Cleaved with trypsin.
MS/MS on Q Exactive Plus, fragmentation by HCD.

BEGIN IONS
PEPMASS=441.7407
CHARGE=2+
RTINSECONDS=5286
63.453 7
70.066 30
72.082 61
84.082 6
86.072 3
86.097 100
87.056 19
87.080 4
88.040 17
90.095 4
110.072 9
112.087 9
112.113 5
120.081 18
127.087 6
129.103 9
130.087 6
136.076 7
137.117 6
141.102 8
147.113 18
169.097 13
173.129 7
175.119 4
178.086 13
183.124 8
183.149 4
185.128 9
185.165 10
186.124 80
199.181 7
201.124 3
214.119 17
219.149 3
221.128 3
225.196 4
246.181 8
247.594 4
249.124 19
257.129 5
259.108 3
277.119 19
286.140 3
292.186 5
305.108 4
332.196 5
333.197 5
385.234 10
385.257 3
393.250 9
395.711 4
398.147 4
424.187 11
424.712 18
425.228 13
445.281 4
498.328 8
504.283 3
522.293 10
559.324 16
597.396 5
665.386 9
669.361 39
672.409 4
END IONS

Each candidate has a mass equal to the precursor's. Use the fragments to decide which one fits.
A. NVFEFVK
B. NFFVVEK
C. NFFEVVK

A, sequence NVFEFVK.

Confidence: almost certain
Annotated peaks: 72.082 V immonium; 84.082 K-NH3 immonium; 87.056 a1; 120.081 F immonium; 129.103 y1-H2O; 130.087 y1-NH3; 147.113 y1; 186.124 a2; 214.119 b2; 246.181 y2; 393.250 y3; 424.187 internal FEF; 504.283 y4-H2O; 522.293 y4; 669.361 y5